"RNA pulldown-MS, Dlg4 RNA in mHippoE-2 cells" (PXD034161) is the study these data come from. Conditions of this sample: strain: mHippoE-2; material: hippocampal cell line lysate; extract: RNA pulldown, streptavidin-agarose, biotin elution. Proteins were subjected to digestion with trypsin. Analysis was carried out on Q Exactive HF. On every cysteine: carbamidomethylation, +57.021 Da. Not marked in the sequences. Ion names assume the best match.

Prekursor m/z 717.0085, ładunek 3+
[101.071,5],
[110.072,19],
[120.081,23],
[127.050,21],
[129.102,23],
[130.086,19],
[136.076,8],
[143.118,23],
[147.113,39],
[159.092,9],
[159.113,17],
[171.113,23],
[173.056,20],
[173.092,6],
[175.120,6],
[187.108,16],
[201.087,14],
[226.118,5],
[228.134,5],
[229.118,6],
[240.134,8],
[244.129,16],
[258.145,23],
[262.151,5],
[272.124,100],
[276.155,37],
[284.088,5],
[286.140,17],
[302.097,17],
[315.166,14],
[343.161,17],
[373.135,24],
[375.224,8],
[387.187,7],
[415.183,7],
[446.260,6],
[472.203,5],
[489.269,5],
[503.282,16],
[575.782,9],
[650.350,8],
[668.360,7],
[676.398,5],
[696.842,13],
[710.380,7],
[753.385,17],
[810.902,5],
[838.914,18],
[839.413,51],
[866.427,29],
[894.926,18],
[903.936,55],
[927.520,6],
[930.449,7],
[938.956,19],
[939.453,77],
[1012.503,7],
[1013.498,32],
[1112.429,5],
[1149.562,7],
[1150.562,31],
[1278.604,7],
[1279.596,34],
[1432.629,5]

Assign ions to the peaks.
147.11 is y1+ +K, 276.16 is y2+ +E, 375.22 is y3+ +V, 446.26 is y4+ +A, 503.28 is y5+ +G, 650.35 is y6+ +F, 866.43 is y8+ +SQ[Deamidated], 1013.50 is y9+ +F, 1150.56 is y10+ +H, 575.78 is y10++, 1279.60 is y11+ +E, 696.84 is y12++ +I, 753.39 is y13++ +L, 810.90 is y14++ +D, 839.41 is y15++ +G, 903.94 is y16++ +E, 939.45 is y17++ +A, 173.06 is b2+ +GD, 272.12 is b3+ +V, 343.16 is b4+ +A, 472.20 is b5+ +E, 129.10 is y1-H2O+, 130.09 is y1-NH3+, 258.15 is y2-H2O+, 894.93 is y16-H2O++, 930.45 is y17-H2O++, 244.13 is a3+, 315.17 is a4+, 143.12 is internal VA-CO, 171.11 is internal VA, 173.09 is internal AE-CO, 201.09 is internal AE, 228.13 is internal GAV, 229.12 is internal DL, 284.09 is internal EGD-H2O, 286.14 is internal DVA, 302.10 is internal EGD, 373.14 is internal AEGD, 415.18 is internal DVAE, 110.07 is immonium H, 120.08 is immonium F

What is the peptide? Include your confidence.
{"GDVAEGDLIEHFSQ[Deamidated]FGAVEK": "98%"}

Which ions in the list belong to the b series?
b2, b3, b4 and b5.